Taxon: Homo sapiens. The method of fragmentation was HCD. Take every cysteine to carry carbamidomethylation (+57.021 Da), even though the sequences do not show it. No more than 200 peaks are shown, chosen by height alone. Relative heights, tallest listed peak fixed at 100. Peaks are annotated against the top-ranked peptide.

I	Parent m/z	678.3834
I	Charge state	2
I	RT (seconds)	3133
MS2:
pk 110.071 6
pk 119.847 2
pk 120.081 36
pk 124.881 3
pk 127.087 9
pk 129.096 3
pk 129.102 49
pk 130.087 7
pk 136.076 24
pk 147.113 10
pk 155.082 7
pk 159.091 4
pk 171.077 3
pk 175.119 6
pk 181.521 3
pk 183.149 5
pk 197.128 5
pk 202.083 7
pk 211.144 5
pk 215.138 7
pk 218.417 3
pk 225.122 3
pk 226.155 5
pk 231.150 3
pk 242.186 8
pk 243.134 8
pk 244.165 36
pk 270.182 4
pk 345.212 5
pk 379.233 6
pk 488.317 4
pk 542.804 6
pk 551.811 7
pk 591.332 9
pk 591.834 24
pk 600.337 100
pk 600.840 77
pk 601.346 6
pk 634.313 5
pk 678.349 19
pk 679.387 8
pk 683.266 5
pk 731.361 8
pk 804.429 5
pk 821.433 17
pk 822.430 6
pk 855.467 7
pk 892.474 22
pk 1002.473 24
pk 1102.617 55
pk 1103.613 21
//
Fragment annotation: 147.113 -> y1 +K; 244.165 -> y2 +P; 345.212 -> y3 +T; 821.433 -> y7; 892.474 -> y8 +A; 1102.617 -> y10 +PL; 551.811 -> y10++; 600.337 -> y11++ +P; 130.087 -> y1-NH3; 542.804 -> y10-H2O++; 591.332 -> y11-H2O++; 129.102 -> a2; 226.155 -> a3; 127.087 -> GP-CO internal; 155.082 -> GP internal; 183.149 -> PL-CO internal; 211.144 -> PL internal; 379.233 -> PPLA internal; 120.081 -> immonium F; 600.840 -> y11++ M+1; 601.346 -> y11++ M+2; 822.430 -> y7 M+1; 1103.613 -> y10 M+1
Peptide: VGPPLAETVFTPK
Confidence in the match: firm
Modifications: none
Monoisotopic mass: 1354.7497 Da
Precursor mass error: +1.9 ppm
Bond coverage: 7 of 12
Source protein: E3 SUMO-protein ligase RanBP2 (RANBP2, P49792)
Protein positions: 1386-1398
Measured neutral mass: 1354.752 Da
Stretches of unproven order: V1-G2, P4-L5, E7-F10